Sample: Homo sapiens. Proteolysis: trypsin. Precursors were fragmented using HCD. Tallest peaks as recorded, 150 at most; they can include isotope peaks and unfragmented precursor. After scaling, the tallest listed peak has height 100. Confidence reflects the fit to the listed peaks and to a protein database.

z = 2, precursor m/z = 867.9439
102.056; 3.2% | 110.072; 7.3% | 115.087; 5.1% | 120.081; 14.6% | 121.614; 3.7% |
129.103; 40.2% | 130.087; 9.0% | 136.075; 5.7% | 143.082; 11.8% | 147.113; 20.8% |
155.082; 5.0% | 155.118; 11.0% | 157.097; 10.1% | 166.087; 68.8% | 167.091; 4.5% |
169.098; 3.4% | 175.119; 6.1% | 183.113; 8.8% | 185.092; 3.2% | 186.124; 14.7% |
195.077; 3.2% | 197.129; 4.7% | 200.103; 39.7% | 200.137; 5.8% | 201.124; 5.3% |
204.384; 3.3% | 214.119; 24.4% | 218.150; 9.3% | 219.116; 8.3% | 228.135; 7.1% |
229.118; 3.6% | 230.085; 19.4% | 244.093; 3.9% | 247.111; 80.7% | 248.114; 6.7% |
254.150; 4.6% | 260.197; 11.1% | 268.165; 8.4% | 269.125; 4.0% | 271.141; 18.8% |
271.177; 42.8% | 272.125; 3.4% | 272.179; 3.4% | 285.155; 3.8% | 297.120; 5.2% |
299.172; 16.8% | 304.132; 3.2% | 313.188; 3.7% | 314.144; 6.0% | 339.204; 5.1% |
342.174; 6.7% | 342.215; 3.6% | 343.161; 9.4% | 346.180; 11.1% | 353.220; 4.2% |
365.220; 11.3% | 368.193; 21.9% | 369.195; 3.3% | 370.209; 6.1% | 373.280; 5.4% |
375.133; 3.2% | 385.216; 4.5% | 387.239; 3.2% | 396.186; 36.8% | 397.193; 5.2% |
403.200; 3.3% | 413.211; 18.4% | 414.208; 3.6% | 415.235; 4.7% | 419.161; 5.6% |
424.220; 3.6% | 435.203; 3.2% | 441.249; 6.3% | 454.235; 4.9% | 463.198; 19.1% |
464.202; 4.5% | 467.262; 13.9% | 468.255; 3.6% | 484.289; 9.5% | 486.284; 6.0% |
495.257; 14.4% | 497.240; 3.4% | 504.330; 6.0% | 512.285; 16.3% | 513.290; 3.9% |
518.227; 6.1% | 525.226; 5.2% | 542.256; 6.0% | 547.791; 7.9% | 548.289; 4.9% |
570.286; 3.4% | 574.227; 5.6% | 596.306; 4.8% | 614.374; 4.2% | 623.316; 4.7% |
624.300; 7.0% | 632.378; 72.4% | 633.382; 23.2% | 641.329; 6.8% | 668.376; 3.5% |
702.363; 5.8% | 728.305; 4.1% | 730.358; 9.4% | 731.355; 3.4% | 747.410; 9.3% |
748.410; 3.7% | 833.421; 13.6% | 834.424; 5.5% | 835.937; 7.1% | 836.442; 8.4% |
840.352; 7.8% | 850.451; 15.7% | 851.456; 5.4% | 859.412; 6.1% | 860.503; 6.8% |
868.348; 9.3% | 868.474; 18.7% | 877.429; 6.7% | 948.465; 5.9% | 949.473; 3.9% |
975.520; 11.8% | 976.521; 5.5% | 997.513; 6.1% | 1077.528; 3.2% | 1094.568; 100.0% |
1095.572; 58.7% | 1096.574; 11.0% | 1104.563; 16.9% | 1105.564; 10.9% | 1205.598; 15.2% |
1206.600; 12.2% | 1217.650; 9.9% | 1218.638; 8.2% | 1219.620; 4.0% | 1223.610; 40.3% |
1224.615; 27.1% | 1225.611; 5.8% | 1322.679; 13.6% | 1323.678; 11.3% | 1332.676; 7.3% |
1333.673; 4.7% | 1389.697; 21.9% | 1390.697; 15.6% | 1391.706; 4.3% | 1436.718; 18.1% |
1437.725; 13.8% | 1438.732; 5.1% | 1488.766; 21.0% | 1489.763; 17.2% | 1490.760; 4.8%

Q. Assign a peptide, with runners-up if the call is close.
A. {"VM(+15.99)VGDLEDINEMIIK": "90%"}

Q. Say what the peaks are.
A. 247.111: b2 | 129.103: y1-H2O | 1389.697: y12 | 1488.766: y13 | 147.113: y1 | 1489.763: y13 iso1 | 1104.563: y9 | 1390.697: y12 iso1 | 975.520: y8 | 260.197: y2 | 346.180: b3 | 1105.564: y9 iso1 | 1217.650: y10 | 747.410: y6 | 130.087: y1-NH3 | 183.113: b2-CH4SO | 836.442: precursor-CH4SO²⁺ iso1 | 219.116: a2 | 1332.676: y11 | 835.937: precursor-CH4SO²⁺ | 248.114: b2 iso1 | 518.227: b5 | 976.521: y8 iso1 | 373.280: y3 | 339.204: b4-CH4SO | 1490.760: y13 iso2 | 1333.673: y11 iso1 | 1391.706: y12 iso2 | 748.410: y6 iso1 | 403.200: b4 | 102.056: imm. E

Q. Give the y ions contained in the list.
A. y1, y2, y3, y6, y8, y9, y10, y11, y12 and y13.

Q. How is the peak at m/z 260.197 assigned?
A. m/z 260.197 is labelled y2, which refers to the last 2 residues (IK), charge 1+.